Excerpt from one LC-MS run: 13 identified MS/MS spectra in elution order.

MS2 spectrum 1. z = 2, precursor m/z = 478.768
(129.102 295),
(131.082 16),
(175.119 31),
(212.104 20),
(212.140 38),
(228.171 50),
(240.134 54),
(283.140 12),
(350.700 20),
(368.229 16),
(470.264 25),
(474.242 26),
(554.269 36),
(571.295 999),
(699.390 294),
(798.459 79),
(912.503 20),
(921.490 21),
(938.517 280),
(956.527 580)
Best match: GTVKPNANR
How sure: near certain
Modifications: none; Bonds covered: 5 of 8; Protein's organism: Homo sapiens
Peak annotations: 571.295 = y(5), 956.527 = p, 699.390 = y(6), 798.459 = y(7), 240.134 = b(3)-H2O, 228.171 = internal VK, 554.269 = y(5)-NH3, 175.119 = y(1), 474.242 = y(4), 212.104 = internal PN, 131.082 = a(2), 368.229 = b(4)-H2O, 283.140 = internal PNA

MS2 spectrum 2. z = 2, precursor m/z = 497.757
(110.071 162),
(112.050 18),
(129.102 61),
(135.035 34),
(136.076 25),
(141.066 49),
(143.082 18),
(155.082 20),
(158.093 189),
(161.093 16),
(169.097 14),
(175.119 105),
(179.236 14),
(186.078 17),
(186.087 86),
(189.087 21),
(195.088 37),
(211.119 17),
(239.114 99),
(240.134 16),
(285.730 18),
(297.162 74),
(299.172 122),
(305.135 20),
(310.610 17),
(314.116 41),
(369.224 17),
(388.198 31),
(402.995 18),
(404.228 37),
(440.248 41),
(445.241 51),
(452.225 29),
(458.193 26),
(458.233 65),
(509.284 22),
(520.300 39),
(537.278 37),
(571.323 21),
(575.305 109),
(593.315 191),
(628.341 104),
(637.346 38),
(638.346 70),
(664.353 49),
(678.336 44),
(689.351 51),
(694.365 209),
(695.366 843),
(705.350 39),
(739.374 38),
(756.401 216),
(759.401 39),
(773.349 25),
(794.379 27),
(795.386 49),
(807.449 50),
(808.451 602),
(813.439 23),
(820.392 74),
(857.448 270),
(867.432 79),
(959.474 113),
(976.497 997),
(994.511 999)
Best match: HTQGLPADR
How sure: near certain
Modifications: none; Bonds covered: 6 of 8; Protein's organism: Homo sapiens
Peak annotations: 994.511 = p, 857.448 = y(8), 756.401 = y(7), 158.093 = y(1)-NH3, 110.071 = immonium H, 175.119 = y(1), 628.341 = y(6), 239.114 = b(2), 820.392 = b(8), 458.233 = y(4), 739.374 = y(7)-NH3, 537.278 = b(5), 509.284 = a(5), 571.323 = y(5), 211.119 = a(2)
Probably mixed in: NAIGGKYNR/2 at m/z 496.77, with 186.087 = b(2), 299.172 = b(3), 452.225 = y(3), 637.346 = y(5), 694.365 = y(6), 807.449 = y(7)

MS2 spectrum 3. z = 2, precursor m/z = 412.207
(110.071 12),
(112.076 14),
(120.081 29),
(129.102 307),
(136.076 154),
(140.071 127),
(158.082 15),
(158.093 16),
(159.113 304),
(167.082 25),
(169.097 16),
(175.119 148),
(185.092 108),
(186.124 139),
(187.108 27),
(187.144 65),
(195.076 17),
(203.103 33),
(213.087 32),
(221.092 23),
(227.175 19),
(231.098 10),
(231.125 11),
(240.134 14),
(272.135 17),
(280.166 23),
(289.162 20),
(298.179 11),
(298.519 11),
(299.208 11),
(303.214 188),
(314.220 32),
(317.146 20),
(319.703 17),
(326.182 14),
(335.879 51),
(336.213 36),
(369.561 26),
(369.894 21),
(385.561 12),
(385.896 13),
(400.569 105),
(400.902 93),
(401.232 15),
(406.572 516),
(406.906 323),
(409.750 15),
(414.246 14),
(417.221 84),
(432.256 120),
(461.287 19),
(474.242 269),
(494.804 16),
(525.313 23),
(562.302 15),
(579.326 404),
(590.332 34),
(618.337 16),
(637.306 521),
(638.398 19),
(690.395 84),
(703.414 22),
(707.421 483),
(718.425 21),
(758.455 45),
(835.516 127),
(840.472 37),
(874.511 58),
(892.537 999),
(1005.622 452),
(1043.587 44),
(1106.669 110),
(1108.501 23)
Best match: SVYGGAGGR
How sure: near certain
Modifications: none; Bonds covered: 5 of 8; Protein's organism: Homo sapiens
Peak annotations: 637.306 = y(7), 159.113 = a(2), 474.242 = y(6), 136.076 = immonium Y, 175.119 = y(1), 417.221 = y(5), 187.108 = b(2), 289.162 = y(3), 272.135 = y(3)-NH3, 158.093 = y(1)-NH3, 169.097 = b(2)-H2O

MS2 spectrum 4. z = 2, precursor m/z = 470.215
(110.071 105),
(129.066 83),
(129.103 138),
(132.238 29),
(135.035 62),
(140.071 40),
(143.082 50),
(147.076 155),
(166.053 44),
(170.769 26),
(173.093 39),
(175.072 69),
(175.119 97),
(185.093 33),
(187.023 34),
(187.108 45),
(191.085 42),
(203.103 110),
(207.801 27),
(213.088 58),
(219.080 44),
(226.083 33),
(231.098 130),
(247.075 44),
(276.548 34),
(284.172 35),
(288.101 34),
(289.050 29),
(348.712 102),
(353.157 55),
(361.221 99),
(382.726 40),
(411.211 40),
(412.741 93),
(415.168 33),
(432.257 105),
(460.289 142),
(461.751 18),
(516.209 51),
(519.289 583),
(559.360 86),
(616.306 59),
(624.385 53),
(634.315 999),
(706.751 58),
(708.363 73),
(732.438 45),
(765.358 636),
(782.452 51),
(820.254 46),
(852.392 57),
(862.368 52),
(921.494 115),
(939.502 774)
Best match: SSMDSASVR
How sure: near certain
Modifications: none; Bonds covered: 7 of 8; Protein's organism: Homo sapiens
Peak annotations: 634.315 = y(6), 765.358 = y(7), 519.289 = y(5), 147.076 = a(2), 432.257 = y(4), 361.221 = y(3), 175.119 = y(1), 175.072 = b(2), 616.306 = y(6)-H2O, 852.392 = y(8), 187.108 = internal SV, 219.080 = internal SM, 247.075 = internal MD, 191.085 = internal SM-CO, 288.101 = b(3)-H2O

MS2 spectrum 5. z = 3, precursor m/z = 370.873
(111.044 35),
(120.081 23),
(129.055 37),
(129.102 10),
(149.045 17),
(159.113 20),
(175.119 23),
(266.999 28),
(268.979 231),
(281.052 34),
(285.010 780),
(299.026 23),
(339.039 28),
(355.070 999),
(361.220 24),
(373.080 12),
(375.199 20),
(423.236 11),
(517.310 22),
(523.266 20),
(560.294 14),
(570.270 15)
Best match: HTVGGAAGVVSR
How sure: very likely
Modifications: none; Bonds covered: 4 of 11; Protein's organism: Homo sapiens
Peak annotations: 361.220 = y(3), 175.119 = y(1), 517.310 = y(5), 523.266 = b(6)

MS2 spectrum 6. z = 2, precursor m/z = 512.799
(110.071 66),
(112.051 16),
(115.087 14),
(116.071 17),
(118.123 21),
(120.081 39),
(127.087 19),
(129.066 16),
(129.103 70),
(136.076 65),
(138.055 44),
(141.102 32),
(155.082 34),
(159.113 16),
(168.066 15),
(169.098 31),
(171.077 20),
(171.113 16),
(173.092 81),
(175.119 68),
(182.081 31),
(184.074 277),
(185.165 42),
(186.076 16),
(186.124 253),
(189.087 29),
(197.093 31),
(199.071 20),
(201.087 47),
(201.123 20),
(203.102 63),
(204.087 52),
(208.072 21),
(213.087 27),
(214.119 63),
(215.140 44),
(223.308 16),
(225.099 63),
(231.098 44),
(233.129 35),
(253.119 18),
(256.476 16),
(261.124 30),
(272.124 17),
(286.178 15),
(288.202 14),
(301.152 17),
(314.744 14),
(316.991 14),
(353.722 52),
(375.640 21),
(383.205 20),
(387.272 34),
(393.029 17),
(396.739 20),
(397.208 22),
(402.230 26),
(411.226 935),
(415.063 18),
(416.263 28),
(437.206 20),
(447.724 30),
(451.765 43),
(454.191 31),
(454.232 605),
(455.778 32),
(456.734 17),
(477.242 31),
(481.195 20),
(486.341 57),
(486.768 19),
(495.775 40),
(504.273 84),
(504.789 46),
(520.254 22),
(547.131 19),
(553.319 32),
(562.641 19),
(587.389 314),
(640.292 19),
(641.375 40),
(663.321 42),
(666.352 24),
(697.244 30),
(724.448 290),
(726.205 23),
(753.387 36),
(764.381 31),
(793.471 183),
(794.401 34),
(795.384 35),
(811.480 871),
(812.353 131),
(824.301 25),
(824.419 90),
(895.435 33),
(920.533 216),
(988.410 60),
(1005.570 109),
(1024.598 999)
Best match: NVSHTVVLR
How sure: near certain
Modifications: none; Bonds covered: 8 of 8; Protein's organism: Homo sapiens
Peak annotations: 1024.598 = p, 811.480 = y(7), 587.389 = y(5), 724.448 = y(6), 186.124 = a(2), 793.471 = y(7)-H2O, 175.119 = y(1), 110.071 = immonium H, 214.119 = b(2), 486.341 = y(4), 353.722 = y(6)-H2O++, 387.272 = y(3), 455.778 = y(8)++, 197.093 = b(2)-NH3, 261.124 = b(5)-H2O++, 301.152 = b(3), 288.202 = y(2)

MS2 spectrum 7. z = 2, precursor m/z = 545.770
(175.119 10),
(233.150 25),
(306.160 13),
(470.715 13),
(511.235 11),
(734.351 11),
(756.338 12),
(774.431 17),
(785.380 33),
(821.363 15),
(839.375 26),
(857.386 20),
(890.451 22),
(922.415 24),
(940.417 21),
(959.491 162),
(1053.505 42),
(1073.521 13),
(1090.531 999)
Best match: AERLEADRM
How sure: very likely
Modifications: none; Bonds covered: 3 of 8; Protein's organism: Homo sapiens
Peak annotations: 1090.531 = p, 785.380 = b(7), 890.451 = y(7), 306.160 = y(2), 734.351 = y(6)

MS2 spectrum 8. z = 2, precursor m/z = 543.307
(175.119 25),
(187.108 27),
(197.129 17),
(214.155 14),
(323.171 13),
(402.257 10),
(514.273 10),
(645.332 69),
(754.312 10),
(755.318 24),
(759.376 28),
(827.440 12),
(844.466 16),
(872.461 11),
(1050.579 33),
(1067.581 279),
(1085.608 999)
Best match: QLAEIEARR
How sure: very likely
Modifications: none; Bonds covered: 3 of 8
Peak annotations: 1085.608 = p, 175.119 = y(1), 844.466 = y(7), 214.155 = a(2), 827.440 = y(7)-NH3, 402.257 = y(3), 514.273 = y(4)-NH3

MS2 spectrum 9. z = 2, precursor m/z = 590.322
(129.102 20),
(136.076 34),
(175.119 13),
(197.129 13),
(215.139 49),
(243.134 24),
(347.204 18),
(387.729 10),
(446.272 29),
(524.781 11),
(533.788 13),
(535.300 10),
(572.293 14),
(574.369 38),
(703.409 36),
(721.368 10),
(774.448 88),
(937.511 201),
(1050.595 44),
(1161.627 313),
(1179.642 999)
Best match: ELYAEKVATR
How sure: near certain
Modifications: none; Bonds covered: 8 of 9; Protein's organism: Homo sapiens
Peak annotations: 1179.642 = p, 937.511 = y(8), 774.448 = y(7), 215.139 = a(2), 1050.595 = y(9), 574.369 = y(5), 703.409 = y(6), 136.076 = immonium Y, 446.272 = y(4), 243.134 = b(2), 347.204 = y(3), 175.119 = y(1), 387.729 = y(7)++

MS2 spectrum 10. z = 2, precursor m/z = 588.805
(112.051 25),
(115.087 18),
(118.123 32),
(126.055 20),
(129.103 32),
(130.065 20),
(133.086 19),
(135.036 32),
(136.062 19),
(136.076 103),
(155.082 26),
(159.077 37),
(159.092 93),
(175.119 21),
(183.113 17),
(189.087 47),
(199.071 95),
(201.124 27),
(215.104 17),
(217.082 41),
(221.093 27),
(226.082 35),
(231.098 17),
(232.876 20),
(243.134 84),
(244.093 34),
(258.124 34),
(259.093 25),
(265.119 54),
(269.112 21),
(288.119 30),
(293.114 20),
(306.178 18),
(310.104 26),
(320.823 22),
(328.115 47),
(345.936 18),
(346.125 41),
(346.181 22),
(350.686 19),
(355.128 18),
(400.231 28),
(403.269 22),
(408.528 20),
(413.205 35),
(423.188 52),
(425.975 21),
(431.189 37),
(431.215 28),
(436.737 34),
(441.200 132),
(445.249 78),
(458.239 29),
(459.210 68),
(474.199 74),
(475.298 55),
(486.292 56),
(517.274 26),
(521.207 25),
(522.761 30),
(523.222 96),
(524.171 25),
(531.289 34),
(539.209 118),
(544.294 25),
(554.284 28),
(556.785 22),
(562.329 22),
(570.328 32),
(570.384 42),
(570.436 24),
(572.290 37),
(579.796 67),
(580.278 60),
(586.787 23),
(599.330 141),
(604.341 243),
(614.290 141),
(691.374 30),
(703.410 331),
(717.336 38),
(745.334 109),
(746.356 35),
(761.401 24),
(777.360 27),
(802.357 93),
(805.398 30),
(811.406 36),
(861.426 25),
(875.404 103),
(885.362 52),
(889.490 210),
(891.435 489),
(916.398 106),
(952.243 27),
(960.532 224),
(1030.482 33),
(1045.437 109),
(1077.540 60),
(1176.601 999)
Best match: DTAWVEATRK
How sure: near certain
Modifications: none; Bonds covered: 6 of 9; Protein's organism: Homo sapiens
Peak annotations: 1176.601 = p, 703.410 = y(6), 604.341 = y(5), 960.532 = y(8), 889.490 = y(7), 199.071 = b(2)-H2O, 159.092 = immonium W, 445.249 = y(7)++, 474.199 = b(4), 579.796 = p-H2O++, 475.298 = y(4), 189.087 = a(2), 217.082 = b(2), 436.737 = y(7)-NH3++, 531.289 = y(9)++, 129.103 = y(1)-H2O, 288.119 = b(3), 458.239 = internal TAWV

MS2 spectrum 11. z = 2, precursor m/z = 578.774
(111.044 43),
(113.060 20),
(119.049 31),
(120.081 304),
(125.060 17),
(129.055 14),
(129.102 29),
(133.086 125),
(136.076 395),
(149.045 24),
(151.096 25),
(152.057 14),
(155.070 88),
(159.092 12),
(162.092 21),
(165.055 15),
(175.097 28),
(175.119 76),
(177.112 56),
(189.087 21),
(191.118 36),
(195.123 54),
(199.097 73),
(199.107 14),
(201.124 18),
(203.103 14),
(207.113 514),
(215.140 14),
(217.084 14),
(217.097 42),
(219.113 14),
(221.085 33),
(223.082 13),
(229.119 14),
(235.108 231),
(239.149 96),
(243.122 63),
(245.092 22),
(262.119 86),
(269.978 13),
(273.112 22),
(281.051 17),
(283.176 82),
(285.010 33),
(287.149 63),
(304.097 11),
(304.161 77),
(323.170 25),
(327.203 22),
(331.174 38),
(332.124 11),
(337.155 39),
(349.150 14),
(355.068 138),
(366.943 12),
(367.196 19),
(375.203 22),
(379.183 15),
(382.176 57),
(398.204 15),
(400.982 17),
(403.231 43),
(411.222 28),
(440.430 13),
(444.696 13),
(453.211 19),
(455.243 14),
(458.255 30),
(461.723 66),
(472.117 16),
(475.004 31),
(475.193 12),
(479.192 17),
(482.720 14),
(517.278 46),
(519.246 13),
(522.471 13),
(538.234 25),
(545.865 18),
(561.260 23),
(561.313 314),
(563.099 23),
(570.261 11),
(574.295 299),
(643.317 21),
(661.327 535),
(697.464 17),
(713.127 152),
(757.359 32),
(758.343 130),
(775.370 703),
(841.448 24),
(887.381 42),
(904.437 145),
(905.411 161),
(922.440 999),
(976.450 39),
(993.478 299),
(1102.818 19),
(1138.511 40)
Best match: YAFNSGNVER
How sure: near certain
Modifications: none; Bonds covered: 9 of 9; Protein's organism: Homo sapiens
Peak annotations: 922.440 = y(8), 775.370 = y(7), 661.327 = y(6), 207.113 = a(2), 136.076 = immonium Y, 120.081 = immonium F, 574.295 = y(5), 993.478 = y(9), 235.108 = b(2), 905.411 = y(8)-NH3, 904.437 = y(8)-H2O, 758.343 = y(7)-NH3, 262.119 = internal FN, 304.161 = y(2), 175.119 = y(1), 461.723 = y(8)++, 382.176 = b(3), 517.278 = y(4), 403.231 = y(3), 217.097 = b(2)-H2O, 976.450 = y(9)-NH3, 191.118 = internal AF-CO, 757.359 = y(7)-H2O, 643.317 = y(6)-H2O, 453.211 = y(8)-NH3++, 201.124 = internal VE-CO, 479.192 = b(4)-NH3, 379.183 = y(7)-H2O++, 349.150 = internal FNS, 229.119 = internal VE, 219.113 = internal AF, 570.261 = p-NH3++

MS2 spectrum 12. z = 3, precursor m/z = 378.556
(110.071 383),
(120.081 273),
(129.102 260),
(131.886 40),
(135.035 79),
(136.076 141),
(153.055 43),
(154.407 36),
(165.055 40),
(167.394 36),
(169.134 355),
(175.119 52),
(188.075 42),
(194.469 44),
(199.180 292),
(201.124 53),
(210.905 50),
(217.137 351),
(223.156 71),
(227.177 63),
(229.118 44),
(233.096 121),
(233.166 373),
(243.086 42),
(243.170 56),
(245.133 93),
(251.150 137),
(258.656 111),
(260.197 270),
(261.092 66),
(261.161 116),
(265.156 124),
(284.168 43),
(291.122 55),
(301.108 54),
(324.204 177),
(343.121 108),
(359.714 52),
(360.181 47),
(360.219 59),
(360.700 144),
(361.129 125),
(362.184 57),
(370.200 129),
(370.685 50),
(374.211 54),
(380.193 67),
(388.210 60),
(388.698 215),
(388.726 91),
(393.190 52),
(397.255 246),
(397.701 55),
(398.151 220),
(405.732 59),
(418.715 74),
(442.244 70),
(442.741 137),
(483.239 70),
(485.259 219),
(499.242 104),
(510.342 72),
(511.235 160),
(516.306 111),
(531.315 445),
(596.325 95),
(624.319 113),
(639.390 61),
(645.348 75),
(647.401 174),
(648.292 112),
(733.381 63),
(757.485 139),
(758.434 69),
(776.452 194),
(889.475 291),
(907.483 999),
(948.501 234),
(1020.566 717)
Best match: ILMEHIHKL
How sure: near certain
Modifications: none; Bonds covered: 7 of 8; Protein's organism: Homo sapiens
Peak annotations: 907.483 = y(7), 1020.566 = y(8), 110.071 = immonium H, 199.180 = a(2), 889.475 = y(7)-H2O, 260.197 = y(2), 397.255 = y(3), 398.151 = internal MEH, 324.204 = y(5)++, 647.401 = y(5), 511.235 = internal LMEH, 624.319 = b(5), 516.306 = internal HIHK, 596.325 = a(5), 388.726 = y(6)++, 510.342 = y(4), 758.434 = y(6)-H2O, 380.193 = internal EHI, 227.177 = b(2), 388.210 = internal HIH, 362.184 = internal EHI-H2O, 243.170 = y(2)-NH3

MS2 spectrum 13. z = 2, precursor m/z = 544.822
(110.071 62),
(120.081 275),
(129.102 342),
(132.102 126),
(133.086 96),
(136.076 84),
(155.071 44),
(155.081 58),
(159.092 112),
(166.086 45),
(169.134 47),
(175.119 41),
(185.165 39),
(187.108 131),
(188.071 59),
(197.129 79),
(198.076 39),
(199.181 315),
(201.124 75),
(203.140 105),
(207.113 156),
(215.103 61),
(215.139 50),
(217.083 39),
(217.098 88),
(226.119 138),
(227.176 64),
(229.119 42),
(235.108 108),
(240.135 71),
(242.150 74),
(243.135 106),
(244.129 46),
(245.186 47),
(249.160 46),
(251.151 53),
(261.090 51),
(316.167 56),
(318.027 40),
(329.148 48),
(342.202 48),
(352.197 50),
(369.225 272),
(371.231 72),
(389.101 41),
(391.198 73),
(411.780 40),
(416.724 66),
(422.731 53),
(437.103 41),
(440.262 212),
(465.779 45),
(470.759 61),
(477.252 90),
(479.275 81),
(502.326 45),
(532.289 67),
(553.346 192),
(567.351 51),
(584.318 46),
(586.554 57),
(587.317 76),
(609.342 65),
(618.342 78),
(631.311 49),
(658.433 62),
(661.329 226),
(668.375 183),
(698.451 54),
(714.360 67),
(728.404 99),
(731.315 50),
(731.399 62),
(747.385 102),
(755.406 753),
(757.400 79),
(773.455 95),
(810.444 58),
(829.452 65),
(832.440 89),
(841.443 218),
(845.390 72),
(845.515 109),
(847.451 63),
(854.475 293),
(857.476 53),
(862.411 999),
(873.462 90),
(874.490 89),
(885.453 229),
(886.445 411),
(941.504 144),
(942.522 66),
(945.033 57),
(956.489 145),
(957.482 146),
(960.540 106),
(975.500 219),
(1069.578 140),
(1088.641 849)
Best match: KDFPVKELL
How sure: very likely
Modifications: none; Bonds covered: 6 of 8; Protein's organism: Homo sapiens
Peak annotations: 1088.641 = p, 120.081 = immonium F, 226.119 = b(2)-H2O, 132.102 = y(1), 845.515 = y(7), 960.540 = y(8), 479.275 = b(8)++, 587.317 = b(5), 391.198 = b(3), 942.522 = y(8)-H2O, 227.176 = y(2)-H2O, 470.759 = b(8)-NH3++, 698.451 = y(6), 422.731 = b(7)++, 245.186 = y(2), 244.129 = b(2), 502.326 = y(4)

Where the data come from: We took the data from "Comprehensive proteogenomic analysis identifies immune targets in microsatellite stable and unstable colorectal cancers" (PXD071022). The sample is from Homo sapiens. Experimental condition: material: primary tumor tissue (colon); clinical group: colorectal adenocarcinoma; extract: HLA class I peptides (W6/32 immunoprecipitation). Protease digestion: not performed. Instrument for these spectra: Orbitrap Ascend.